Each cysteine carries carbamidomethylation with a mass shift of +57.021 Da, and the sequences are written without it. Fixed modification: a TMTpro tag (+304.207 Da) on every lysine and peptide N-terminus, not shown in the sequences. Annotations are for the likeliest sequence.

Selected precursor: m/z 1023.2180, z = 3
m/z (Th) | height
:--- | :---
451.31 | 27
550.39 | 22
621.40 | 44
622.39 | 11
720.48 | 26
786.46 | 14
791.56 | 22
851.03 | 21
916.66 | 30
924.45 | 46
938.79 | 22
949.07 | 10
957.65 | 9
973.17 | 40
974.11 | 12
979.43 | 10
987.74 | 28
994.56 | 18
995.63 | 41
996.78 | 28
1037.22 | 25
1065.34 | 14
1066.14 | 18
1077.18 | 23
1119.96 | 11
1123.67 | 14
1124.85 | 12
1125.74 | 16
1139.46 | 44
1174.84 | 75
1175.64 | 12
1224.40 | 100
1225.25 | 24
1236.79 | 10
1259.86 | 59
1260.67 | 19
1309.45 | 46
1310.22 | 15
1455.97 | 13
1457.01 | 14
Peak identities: 451.31 -> y1 +K, 550.39 -> y2 +V, 621.40 -> y3 +A, 720.48 -> y4 +V, 791.56 -> y5 +A, 995.63 -> y7 +GF, 1123.67 -> y8 +Q, 1236.79 -> y9 +L, 786.46 -> b12(2+), 851.03 -> b13(2+) +E, 916.66 -> b14(2+) +M, 973.17 -> b15(2+) +L, 1037.22 -> b16(2+) +Q, 1065.34 -> b17(2+) +G, 1139.46 -> b18(2+) +F, 1174.84 -> b19(2+) +A, 1224.40 -> b20(2+) +V, 1259.86 -> b21(2+) +A, 1309.45 -> b22(2+) +V, 622.39 -> y3+i, 996.78 -> y7+i, 1124.85 -> y8+i
Proposed peptide: VVGIHMQGLGCDEMLQGFAVAVK 0.99
Modified residues: only the fixed ones
Chemical formula: C123[13C]14H225N31[15N]4O37S3
Error: +0.3 ppm
Intensity explained: 69%
Source protein: Glutathione reductase, mitochondrial (GSR, P00390)
Protein positions: 474-496
Protein's organism: Homo sapiens

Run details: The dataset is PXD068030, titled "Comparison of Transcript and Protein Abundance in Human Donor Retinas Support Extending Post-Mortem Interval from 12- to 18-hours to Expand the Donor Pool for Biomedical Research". Derived from Homo sapiens. The sample: material: retina (macular punch inferior to fovea); mixed in multiplex: post-mortem interval 12 h and 18 h, 7 donors; fraction: high pH fraction 33% acetonitrile. Digest: trypsin. Spectra from Orbitrap Eclipse, fragmentation method CID. Fragment m/z values are accurate only to about 0.5.